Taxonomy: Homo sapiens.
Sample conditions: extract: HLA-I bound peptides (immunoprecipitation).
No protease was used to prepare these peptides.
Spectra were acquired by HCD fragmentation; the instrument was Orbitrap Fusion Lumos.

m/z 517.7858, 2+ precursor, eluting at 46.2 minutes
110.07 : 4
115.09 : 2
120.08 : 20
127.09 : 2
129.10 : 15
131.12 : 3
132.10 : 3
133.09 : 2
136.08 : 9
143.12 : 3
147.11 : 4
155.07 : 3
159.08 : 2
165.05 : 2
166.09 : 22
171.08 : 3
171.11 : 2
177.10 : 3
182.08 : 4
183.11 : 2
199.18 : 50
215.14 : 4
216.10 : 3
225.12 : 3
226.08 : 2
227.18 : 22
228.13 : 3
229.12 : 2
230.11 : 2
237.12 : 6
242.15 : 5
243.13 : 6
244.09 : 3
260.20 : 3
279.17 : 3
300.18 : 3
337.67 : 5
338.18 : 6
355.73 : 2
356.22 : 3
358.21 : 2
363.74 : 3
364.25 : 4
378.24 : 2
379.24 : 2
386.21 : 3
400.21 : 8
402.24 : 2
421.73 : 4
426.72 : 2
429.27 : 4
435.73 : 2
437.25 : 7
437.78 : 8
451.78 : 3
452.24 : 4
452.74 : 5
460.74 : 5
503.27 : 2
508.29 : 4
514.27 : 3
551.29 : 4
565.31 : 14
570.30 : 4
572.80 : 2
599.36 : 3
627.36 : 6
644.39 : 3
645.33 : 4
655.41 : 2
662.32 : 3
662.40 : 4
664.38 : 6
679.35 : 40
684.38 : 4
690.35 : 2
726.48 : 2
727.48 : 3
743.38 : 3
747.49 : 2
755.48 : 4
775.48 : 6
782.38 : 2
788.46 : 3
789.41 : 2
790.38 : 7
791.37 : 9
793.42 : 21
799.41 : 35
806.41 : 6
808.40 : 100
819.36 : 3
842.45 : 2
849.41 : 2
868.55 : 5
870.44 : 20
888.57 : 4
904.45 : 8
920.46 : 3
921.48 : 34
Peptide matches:
* ILENGAVRY [99%]
Theoretical neutral mass: 1033.5556 Da | Share of listed intensity explained: 49% | Protein: Beta-2-glycoprotein 1 (APOH, P02749) | Location: 89-97 | Taxon: Homo sapiens | Order taken from the database: none
Labelled peaks: y1 +Y at 182.08; y2 +R at 338.18; y3 +V at 437.25; y4 +A at 508.29; y5 +G at 565.31; y6 +N at 679.35; y7 +E at 808.40; y8 +L at 921.48; b2 +IL at 227.18; b3 +E at 356.22; y6-NH3 at 662.32; y7-H2O at 790.38; y7-NH3 at 791.37; y8-NH3 at 904.45; y8-H2O^2 at 452.24; a2 at 199.18; internal-AV-CO at 143.12; internal-AV at 171.11; internal-LE-CO at 215.14; internal-EN-CO at 216.10; internal-LE-H2O at 225.12; internal-EN-H2O at 226.08; internal-GAV at 228.13; internal-LE at 243.13; internal-EN at 244.09; immonium Y at 136.08
Further peaks fit a co-eluting peptide: TQRQLGDAF (2+), giving y1 at 166.09; b2 at 230.11; y2 at 237.12; b4 at 514.27; b6 at 684.38; b7 at 799.41; y7 at 806.41; b8 at 870.44